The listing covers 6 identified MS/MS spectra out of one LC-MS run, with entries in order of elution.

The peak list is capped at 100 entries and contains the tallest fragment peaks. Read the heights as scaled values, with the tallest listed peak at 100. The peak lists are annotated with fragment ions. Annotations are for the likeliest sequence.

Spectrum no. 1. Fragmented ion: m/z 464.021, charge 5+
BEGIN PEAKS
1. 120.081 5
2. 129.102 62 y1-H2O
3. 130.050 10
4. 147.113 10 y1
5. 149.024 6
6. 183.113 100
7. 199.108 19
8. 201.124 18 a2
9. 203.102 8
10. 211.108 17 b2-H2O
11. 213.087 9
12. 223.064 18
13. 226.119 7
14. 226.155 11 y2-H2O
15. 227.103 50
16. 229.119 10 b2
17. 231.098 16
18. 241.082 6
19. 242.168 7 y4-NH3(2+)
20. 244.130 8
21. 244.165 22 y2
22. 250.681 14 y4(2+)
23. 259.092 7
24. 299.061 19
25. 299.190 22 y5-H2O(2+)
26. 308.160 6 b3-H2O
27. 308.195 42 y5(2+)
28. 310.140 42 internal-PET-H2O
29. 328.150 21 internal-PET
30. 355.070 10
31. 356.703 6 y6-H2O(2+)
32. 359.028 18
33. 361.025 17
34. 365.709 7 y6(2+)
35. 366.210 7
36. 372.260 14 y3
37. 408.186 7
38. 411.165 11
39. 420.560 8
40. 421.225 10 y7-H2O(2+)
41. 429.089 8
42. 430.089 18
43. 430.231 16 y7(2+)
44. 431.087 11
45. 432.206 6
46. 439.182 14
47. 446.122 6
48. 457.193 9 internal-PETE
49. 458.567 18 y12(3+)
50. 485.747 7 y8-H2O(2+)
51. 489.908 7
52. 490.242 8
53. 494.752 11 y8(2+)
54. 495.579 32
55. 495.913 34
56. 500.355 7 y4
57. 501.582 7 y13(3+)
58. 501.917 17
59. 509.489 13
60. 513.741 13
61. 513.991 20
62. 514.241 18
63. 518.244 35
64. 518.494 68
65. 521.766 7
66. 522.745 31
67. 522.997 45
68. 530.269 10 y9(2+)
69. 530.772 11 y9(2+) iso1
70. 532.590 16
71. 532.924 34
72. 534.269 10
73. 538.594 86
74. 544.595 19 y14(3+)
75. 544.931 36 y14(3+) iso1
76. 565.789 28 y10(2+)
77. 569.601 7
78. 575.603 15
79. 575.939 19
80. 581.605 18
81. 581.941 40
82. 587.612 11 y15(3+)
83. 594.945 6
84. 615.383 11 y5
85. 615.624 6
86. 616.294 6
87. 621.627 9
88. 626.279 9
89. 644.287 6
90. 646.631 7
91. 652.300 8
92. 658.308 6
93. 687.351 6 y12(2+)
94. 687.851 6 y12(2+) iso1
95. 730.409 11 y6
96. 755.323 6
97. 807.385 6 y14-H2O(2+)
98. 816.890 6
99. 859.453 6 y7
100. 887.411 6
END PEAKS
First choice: EVPETEEEDKAAEEDDKKPK
Confidence: 0.99
Calculated mass: 2315.0652 Da
Protein match: Heat shock protein 90 homolog (HSP90, P46598)
Position in protein: 219-238
Species: Candida albicans
Residues the ladder does not order: E1-V2, P3-T5, D9-K10

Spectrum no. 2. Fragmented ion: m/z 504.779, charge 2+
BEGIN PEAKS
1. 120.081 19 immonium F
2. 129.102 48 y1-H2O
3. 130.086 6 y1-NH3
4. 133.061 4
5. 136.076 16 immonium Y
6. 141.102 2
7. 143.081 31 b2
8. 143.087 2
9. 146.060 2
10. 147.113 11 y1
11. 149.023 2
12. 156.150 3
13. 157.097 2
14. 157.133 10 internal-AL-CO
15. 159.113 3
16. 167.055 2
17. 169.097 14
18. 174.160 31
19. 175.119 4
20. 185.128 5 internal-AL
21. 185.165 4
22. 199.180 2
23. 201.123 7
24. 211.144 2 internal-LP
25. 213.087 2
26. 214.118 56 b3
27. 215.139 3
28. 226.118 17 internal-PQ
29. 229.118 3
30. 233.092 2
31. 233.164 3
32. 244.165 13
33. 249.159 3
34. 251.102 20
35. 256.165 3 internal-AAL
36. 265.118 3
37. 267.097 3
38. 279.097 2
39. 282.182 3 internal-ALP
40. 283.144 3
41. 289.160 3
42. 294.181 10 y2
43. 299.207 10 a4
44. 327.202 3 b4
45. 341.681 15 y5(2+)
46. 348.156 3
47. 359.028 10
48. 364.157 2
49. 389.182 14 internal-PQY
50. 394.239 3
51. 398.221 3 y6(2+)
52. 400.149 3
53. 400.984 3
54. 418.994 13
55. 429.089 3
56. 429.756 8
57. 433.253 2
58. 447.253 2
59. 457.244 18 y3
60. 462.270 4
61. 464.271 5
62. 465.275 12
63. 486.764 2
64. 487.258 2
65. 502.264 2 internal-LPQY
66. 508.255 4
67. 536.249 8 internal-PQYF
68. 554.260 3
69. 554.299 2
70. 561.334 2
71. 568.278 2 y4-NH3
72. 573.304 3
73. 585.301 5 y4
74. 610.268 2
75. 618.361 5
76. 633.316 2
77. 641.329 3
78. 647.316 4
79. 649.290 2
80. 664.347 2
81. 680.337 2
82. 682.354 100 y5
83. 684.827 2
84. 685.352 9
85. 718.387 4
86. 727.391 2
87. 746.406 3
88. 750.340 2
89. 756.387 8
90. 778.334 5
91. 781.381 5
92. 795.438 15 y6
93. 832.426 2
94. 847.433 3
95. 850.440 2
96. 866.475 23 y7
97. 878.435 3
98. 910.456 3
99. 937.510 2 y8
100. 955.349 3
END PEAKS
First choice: AAALPQYFK
Confidence: 0.99
Calculated mass: 1007.5440 Da
Protein match: Hyphally regulated cell wall protein 1 (HYR1, Q5AL03)
Position in protein: 278-286
Species: Candida albicans
Residues the ladder does not order: none

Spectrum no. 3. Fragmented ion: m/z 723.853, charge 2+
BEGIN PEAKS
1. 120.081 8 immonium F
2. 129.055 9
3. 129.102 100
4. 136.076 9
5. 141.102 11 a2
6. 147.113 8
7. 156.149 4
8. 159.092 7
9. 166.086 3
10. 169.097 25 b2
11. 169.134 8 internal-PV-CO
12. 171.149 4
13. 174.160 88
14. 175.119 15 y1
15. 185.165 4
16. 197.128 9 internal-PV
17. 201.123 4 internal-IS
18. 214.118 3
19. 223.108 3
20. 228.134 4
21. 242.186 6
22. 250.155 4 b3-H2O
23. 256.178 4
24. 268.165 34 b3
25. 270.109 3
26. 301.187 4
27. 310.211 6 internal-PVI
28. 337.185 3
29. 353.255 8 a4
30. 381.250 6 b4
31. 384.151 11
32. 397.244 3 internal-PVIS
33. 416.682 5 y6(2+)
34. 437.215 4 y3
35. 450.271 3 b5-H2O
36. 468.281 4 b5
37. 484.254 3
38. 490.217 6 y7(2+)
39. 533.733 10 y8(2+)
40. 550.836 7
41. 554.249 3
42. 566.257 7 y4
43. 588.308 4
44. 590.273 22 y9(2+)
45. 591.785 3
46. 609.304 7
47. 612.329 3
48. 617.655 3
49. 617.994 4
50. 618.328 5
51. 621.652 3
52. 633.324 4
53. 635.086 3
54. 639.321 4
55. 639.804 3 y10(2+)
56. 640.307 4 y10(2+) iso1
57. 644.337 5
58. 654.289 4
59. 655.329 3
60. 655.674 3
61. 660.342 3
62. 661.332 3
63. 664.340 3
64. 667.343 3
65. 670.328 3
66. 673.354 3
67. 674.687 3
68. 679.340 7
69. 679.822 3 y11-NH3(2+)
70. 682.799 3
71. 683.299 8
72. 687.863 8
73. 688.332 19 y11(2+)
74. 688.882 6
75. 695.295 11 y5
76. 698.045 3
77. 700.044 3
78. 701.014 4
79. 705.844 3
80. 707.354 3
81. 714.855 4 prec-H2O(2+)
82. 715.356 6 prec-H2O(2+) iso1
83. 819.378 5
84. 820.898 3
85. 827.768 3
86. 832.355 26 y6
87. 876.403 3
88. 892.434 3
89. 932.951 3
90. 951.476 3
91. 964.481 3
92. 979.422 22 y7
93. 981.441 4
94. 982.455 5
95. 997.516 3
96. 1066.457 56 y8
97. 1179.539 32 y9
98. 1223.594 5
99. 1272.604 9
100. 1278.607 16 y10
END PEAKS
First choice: APVISFHEEFDR
Confidence: 0.99
Calculated mass: 1445.6939 Da
Protein match: Glucose-6-phosphate 1-epimerase (CAALFM_C501230CA, Q5A1Q0)
Position in protein: 193-204
Species: Candida albicans
Residues the ladder does not order: F10-D11

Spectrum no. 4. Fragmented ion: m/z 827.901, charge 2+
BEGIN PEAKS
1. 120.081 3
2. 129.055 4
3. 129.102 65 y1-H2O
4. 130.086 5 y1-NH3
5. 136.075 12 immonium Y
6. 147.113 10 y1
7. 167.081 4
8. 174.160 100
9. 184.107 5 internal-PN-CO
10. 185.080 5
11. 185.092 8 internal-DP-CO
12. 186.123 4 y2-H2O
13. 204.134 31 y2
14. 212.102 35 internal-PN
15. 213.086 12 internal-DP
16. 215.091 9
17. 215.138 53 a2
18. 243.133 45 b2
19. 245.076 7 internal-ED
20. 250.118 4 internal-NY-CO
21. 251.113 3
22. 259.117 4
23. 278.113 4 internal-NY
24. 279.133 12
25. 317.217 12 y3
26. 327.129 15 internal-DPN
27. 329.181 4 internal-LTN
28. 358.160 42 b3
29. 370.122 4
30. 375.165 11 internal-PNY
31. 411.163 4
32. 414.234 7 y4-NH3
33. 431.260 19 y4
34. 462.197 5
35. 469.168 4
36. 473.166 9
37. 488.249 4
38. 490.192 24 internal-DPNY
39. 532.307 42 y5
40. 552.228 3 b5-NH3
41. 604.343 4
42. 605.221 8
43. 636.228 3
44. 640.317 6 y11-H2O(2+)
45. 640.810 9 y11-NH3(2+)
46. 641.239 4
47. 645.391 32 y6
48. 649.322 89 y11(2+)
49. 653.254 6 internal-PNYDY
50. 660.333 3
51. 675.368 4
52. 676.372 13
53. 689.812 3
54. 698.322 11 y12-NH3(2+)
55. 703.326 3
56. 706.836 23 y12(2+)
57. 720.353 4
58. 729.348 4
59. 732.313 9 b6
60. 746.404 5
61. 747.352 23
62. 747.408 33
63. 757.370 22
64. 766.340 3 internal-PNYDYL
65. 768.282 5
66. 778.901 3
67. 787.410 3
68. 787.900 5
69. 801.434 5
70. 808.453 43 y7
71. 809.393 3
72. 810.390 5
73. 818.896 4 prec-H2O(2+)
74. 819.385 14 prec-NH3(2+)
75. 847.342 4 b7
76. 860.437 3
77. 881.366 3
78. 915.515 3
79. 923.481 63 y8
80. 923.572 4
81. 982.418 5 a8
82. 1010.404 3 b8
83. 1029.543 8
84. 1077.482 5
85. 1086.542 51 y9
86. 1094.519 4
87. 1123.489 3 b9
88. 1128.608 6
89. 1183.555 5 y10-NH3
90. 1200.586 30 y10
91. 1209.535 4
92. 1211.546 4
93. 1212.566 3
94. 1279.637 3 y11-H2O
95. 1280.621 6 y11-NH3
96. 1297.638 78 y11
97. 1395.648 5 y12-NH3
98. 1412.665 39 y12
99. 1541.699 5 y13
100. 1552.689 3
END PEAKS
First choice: LEDPNYDYLTNLGK
Confidence: 0.99
Calculated mass: 1653.7886 Da
Protein match: Alpha-1,4 glucan phosphorylase (GPH1, A0A1D8PQQ3)
Position in protein: 555-568
Species: Candida albicans
Residues the ladder does not order: none

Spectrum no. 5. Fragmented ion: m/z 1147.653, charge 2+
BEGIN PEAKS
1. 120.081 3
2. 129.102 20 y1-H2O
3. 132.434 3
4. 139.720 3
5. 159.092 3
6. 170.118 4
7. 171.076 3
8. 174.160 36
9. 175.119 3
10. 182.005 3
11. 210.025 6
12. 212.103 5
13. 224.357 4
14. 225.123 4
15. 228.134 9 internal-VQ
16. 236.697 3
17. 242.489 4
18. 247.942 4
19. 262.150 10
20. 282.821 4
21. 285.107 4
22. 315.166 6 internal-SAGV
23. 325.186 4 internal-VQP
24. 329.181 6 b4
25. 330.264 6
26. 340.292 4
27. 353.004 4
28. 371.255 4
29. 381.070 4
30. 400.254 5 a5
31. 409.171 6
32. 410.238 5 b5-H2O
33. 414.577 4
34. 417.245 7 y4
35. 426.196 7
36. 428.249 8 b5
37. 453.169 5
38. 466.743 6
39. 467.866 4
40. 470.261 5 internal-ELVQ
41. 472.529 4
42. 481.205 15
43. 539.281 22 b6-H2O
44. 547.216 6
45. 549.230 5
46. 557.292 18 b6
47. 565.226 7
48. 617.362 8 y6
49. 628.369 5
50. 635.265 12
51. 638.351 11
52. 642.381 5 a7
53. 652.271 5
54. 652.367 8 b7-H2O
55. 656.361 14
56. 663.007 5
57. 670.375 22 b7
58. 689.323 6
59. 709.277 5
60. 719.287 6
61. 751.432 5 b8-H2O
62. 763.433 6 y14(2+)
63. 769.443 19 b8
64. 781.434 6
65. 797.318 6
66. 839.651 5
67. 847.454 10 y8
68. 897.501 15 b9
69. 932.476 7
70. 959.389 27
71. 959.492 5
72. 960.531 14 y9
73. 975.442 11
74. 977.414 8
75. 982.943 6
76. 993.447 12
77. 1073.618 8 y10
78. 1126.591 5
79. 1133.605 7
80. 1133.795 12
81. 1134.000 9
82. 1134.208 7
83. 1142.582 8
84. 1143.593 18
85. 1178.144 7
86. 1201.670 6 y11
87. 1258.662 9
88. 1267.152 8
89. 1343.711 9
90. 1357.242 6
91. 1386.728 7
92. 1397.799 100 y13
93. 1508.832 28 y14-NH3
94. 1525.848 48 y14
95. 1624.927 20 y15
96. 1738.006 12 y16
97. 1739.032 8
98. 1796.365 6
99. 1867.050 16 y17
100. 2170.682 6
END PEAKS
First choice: LSAGVELVQPVQILTESIAQAK
Confidence: 0.99
Calculated mass: 2293.2893 Da
Protein match: mannose-1-phosphate guanylyltransferase (PSA2, Q5AL34)
Position in protein: 317-338
Species: Candida albicans
Residues the ladder does not order: L1-G4, P10-V11, T15-E16, S17-I18, A19-K22

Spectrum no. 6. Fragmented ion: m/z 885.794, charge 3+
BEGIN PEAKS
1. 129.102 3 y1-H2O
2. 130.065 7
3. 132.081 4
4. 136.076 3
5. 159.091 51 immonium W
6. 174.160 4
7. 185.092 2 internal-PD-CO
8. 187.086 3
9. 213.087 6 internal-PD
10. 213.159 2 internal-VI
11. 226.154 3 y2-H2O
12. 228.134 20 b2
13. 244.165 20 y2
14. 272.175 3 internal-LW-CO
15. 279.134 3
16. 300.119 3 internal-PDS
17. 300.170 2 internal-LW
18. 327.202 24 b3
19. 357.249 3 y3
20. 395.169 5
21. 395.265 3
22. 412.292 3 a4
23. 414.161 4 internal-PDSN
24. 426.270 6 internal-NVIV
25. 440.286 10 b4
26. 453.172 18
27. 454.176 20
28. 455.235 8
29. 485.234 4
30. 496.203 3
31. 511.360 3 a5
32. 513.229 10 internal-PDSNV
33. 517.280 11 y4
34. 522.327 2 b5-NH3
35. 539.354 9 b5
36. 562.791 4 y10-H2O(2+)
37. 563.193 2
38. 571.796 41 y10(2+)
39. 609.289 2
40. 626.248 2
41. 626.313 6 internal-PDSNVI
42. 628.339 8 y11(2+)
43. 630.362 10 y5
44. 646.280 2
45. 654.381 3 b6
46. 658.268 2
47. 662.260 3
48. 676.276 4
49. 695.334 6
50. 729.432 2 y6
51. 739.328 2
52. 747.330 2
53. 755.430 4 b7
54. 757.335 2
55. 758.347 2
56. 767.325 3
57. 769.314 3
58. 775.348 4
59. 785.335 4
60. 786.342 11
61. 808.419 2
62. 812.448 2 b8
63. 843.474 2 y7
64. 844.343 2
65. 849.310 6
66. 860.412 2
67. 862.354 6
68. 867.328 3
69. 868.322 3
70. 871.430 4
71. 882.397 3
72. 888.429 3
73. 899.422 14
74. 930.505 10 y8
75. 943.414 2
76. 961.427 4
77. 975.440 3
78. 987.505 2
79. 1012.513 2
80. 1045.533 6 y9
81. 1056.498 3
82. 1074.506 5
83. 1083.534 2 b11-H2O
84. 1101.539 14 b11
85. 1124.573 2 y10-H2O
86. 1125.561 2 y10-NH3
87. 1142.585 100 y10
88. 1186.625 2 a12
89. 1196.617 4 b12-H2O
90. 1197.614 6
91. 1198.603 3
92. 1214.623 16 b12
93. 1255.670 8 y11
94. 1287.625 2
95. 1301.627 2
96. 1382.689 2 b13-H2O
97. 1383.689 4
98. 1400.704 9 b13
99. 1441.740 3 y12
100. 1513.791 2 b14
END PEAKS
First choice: LNVIVDTGSSDLWIPDSNVIC(cam)IPK
Confidence: 0.99
Calculated mass: 2654.3626 Da
Protein match: Secreted aspartic protease 5 (SAP5, P43094)
Position in protein: 103-126
Species: Candida albicans
Residues the ladder does not order: L1-N2, S9-D11, P23-K24

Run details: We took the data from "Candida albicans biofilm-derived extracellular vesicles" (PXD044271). Sample: Candida albicans. Proteomic identification of proteins carried by extracellular vesicles isolated from 48-h biofilms of Candida albicans, used to study the vesicles' roles in caspofungin tolerance, biofilm detachment and proteolytic activity. The deposited run covers vesicles from strain SC5314. Protease used: trypsin. Instrument of acquisition: Q Exactive HF.